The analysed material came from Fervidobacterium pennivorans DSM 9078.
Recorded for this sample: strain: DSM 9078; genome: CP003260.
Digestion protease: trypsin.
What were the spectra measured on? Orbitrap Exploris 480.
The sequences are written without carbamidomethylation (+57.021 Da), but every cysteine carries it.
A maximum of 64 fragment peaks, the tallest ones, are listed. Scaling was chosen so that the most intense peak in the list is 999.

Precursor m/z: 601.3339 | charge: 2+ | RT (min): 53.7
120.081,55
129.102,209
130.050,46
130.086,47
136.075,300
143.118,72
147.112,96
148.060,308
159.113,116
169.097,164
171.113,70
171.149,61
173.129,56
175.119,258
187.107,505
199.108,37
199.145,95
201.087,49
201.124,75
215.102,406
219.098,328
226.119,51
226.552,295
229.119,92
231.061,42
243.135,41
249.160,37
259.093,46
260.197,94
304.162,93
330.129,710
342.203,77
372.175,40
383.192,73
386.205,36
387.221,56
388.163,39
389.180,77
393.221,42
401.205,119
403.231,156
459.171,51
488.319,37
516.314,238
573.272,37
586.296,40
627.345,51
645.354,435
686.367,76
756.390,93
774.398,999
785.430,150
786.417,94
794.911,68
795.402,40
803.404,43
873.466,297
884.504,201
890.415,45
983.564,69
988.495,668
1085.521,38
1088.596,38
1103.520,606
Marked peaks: 148.060 -> y1, 219.098 -> y2, 686.367 -> b6, 785.430 -> b7, 393.221 -> b7++, 884.504 -> b8, 983.564 -> b9, 130.050 -> y1-H2O, 201.087 -> y2-H2O, 169.097 -> b2-NH3
Call: GKINCIVVVAE - 90%
Molecular formula: C52H92N14O16S | Calculated mass: 1200.6536 Da | Explained intensity: 14% | Protein's organism: Fervidobacterium pennivorans | Measured neutral mass: 1200.653 Da | Cleavage: one end was not made by the enzyme | Residues the ladder does not order: G1-I6